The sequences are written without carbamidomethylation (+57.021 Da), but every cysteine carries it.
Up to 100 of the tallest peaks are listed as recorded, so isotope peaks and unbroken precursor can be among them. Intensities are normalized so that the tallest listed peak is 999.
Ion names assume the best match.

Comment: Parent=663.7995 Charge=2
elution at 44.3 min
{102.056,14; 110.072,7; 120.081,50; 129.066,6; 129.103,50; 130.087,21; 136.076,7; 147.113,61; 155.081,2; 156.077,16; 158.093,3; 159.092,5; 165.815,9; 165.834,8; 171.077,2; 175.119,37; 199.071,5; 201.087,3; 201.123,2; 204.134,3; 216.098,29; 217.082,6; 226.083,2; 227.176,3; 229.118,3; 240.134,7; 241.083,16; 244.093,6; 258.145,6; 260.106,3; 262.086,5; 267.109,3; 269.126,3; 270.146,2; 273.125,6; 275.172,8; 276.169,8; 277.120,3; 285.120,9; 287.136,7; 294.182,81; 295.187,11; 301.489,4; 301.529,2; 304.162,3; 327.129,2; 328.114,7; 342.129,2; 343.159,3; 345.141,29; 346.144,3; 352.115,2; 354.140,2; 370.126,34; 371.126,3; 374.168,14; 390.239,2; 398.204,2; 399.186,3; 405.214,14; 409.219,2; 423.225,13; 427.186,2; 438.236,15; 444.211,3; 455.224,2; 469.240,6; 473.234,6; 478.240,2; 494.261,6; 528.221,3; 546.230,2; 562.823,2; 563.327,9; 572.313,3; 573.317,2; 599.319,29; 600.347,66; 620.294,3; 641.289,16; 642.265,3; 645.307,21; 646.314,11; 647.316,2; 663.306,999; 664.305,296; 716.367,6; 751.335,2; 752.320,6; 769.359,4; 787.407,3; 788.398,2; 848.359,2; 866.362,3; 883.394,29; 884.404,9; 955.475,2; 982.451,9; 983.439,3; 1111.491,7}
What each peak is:
| m/z | ion |
|---|---|
| 156.08 | y1 +H |
| 285.12 | y2 +E |
| 398.20 | y3 +L |
| 469.24 | y4 +A |
| 641.29 | y6 +GD |
| 769.36 | y7 +Q |
| 883.39 | y8 +N |
| 982.45 | y9 +V |
| 1111.49 | y10 +E |
| 216.10 | b2 +TN |
| 345.14 | b3 +E |
| 444.21 | b4 +V |
| 267.11 | y2-H2O |
| 751.34 | y7-H2O |
| 752.32 | y7-NH3 |
| 866.36 | y8-NH3 |
| 199.07 | b2-NH3 |
| 327.13 | b3-H2O |
| 328.11 | b3-NH3 |
| 427.19 | b4-NH3 |
| 244.09 | GDA internal |
| 343.16 | NEV internal |
| 102.06 | Imm-E |
| 110.07 | Imm-H |
| 346.14 | b3 iso1 |
| 884.40 | y8 iso1 |
Proposed peptide: TNEVNQGDALEH [99%]
Mods: none | Chemical formula: C53H83N17O23 | Theoretical neutral mass: 1325.5848 Da | Error: -0.2 ppm | Cleavages seen: 9 of 11 | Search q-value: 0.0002

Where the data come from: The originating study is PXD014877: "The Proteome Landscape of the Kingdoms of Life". Recorded for this sample: organism: Gallus gallus; fraction: high-pH fraction 7. The proteins were cleaved with trypsin. Fragmentation was carried out by HCD, with Q Exactive as the instrument.